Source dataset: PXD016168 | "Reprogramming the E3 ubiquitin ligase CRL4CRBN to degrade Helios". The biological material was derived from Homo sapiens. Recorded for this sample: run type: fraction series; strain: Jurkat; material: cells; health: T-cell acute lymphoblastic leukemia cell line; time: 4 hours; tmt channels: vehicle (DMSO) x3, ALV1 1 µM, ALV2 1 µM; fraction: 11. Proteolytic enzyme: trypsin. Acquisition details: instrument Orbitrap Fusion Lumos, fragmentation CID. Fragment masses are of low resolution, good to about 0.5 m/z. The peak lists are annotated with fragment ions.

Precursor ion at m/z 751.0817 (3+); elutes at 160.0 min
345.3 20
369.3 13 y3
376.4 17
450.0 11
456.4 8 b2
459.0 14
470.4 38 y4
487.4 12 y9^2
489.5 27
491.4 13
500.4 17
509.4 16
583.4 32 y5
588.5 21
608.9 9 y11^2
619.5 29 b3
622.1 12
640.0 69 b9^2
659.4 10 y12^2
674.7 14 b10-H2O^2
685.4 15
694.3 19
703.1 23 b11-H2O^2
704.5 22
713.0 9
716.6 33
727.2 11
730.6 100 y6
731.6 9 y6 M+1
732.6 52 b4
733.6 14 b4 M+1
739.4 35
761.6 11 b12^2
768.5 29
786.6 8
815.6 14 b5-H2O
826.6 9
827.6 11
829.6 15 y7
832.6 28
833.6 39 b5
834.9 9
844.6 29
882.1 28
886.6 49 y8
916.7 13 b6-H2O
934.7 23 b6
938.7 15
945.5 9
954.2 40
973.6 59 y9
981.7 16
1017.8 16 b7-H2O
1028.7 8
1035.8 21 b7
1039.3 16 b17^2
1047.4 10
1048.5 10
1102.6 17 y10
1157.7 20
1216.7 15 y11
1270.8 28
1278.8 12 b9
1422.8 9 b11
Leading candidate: (tmt)-LLYLTTTNESGVFITGHR
Confidence: 0.99
PTMs: a TMT 6/10/11-plex tag on the N-terminus
Formula: C99[13C]4H164N25[15N]O30
Theoretical neutral mass: 2250.2211 Da
Error: +1.0 ppm
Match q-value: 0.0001
Source protein: RPA-related protein RADX (RADX, Q6NSI4)
Taxon: Homo sapiens
Observed mass: 2250.223 Da
Order not shown by the fragments: L1-L2, G16-H17